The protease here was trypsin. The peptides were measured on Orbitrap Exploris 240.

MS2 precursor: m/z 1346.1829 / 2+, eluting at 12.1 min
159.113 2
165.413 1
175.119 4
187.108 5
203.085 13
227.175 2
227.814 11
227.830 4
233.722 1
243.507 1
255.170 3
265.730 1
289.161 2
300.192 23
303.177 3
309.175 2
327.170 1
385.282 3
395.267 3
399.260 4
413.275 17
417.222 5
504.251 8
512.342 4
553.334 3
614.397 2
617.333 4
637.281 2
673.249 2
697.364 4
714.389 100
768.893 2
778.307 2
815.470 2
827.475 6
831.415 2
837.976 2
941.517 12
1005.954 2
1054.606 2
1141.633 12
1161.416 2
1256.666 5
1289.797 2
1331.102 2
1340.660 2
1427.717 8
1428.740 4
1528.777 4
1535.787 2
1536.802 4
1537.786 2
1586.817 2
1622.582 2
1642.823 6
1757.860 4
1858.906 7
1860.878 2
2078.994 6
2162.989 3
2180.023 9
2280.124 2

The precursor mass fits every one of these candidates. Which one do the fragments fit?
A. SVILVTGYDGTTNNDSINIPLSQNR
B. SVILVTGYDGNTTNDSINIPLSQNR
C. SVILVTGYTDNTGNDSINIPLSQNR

Candidate C. Matched b and y ion counts: 18 for A, 18 for B and 22 for C.

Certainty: 99%
Peak labels:
| m/z | ion |
|---|---|
| 175.119 | y1 |
| 289.161 | y2 |
| 417.222 | y3 |
| 504.251 | y4 |
| 617.333 | y5 |
| 714.389 | y6 |
| 827.475 | y7 |
| 941.517 | y8 |
| 1054.606 | y9 |
| 1141.633 | y10 |
| 1256.666 | y11 |
| 1427.717 | y13 |
| 1528.777 | y14 |
| 1642.823 | y15 |
| 1757.860 | y16 |
| 1858.906 | y17 |
| 2078.994 | y19 |
| 2180.023 | y20 |
| 187.108 | b2 |
| 300.192 | b3 |
| 413.275 | b4 |
| 512.342 | b5 |
| 697.364 | y6-NH3 |
| 2162.989 | y20-NH3 |
| 395.267 | b4-H2O |
| 815.470 | b8-H2O |
| 159.113 | a2 |
| 385.282 | a4 |
| 227.175 | int IL |